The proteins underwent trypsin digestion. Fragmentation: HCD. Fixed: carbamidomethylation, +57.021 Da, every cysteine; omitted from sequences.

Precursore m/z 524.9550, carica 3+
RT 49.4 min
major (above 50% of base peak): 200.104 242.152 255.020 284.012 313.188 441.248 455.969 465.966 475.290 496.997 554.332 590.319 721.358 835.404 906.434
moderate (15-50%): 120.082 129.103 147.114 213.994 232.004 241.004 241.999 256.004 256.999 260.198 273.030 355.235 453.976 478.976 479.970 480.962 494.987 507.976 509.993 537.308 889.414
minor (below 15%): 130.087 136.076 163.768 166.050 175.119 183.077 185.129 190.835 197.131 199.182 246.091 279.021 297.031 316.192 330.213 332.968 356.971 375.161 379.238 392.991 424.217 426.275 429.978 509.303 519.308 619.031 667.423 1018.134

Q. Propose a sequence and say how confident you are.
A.
1. AQLQILANMDSQLK, 0.99

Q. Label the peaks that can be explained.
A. 129.103 (y1-H2O); 130.087 (y1-NH3); 147.114 (y1); 183.077 (b2-NH3); 185.129 (int. LA); 200.104 (b2); 242.152 (int. QL); 246.091 (int. NM); 260.198 (y2); 313.188 (b3); 355.235 (int. LQI); 424.217 (b4-NH3); 426.275 (int. QILA); 441.248 (b4); 475.290 (y4); 537.308 (b5-NH3); 554.332 (b5); 590.319 (y5); 667.423 (b6); 721.358 (y6); 835.404 (y7); 889.414 (y8-NH3); 906.434 (y8)

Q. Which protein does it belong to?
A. Sperm-associated antigen 5 (SPAG5, Q96R06), residues 724 to 737.